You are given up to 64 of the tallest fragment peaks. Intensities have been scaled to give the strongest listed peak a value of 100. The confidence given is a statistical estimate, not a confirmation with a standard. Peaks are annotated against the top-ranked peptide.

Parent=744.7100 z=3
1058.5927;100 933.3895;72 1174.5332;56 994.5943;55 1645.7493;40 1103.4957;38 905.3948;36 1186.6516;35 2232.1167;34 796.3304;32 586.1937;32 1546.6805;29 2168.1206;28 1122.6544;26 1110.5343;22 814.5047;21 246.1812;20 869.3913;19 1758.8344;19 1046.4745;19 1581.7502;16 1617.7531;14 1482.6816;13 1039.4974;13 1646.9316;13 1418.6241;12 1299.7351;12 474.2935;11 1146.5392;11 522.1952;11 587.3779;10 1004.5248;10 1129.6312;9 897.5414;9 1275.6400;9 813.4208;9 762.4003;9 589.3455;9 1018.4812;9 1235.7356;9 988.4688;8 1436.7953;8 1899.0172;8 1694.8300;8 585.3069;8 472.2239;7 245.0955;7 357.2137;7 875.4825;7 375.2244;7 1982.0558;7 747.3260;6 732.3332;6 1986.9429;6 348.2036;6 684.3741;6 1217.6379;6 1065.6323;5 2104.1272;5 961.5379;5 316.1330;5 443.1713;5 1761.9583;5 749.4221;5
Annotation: PM(+15.99) internal = 245.0955, y(2) = 246.1812, APM(+15.99) internal = 316.1330, PLH internal = 348.2036, y(3)-H2O = 357.2137, y(3) = 375.2244, PM(+15.99)AGV internal = 472.2239, y(4) = 474.2935, b(5)-CH4SO = 522.1952, PM(+15.99)AGVI internal = 585.3069, b(5) = 586.1937, y(5) = 587.3779, PLHIGA internal = 589.3455, b(7)-CH4SO = 732.3332, b(7) = 796.3304, y(8) = 814.5047, b(8)-CH4SO = 869.3913, y(9)-CH4SO = 897.5414, a(8) = 905.3948, b(8) = 933.3895, y(9) = 961.5379, y(10)-CH4SO = 994.5943, a(9) = 1018.4812, b(10)-CH4SO = 1039.4974, b(9) = 1046.4745, y(10) = 1058.5927, y(11)-CH4SO = 1065.6323, b(10) = 1103.4957, b(11)-CH4SO = 1110.5343, y(12)-CH4SO = 1122.6544, y(11) = 1129.6312, a(11) = 1146.5392, b(11) = 1174.5332, y(12) = 1186.6516, y(13)-CH4SO = 1235.7356, y(13) = 1299.7351, b(13) = 1418.6241, y(14) = 1436.7953, b(15)-CH4SO = 1482.6816, b(15) = 1546.6805, b(16)-CH4SO = 1581.7502, a(16) = 1617.7531, b(16) = 1645.7493, y(16) = 1646.9316, b(17)-CH4SO = 1694.8300, b(17) = 1758.8344, y(17) = 1761.9583, y(18) = 1899.0172, y(19)-CH4SO = 1982.0558, b(19) = 1986.9429, precursor = 2232.1167
Proposed peptide: ADM(+15.99)HDPLHIGAPM(+15.99)AGVIVEVK - 99%
Modifications: oxidation on M3 and oxidation on M13
Formula: C97H158N26O30S2
Calculated mass: 2231.1079 Da
Measured neutral mass: 2231.108 Da
Order not fixed by the main ion series: A1-M3, P6-L7, A14-G15, V20-K21

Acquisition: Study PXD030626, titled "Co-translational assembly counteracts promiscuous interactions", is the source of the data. The material is from Saccharomyces cerevisiae. Sample conditions: material: affinity pull-down eluate. The proteins had been digested by trypsin. The peptides were measured on Orbitrap Fusion Lumos. Peaks come from MaxQuant's processed lists, in which most multiply charged fragments are given as 1+.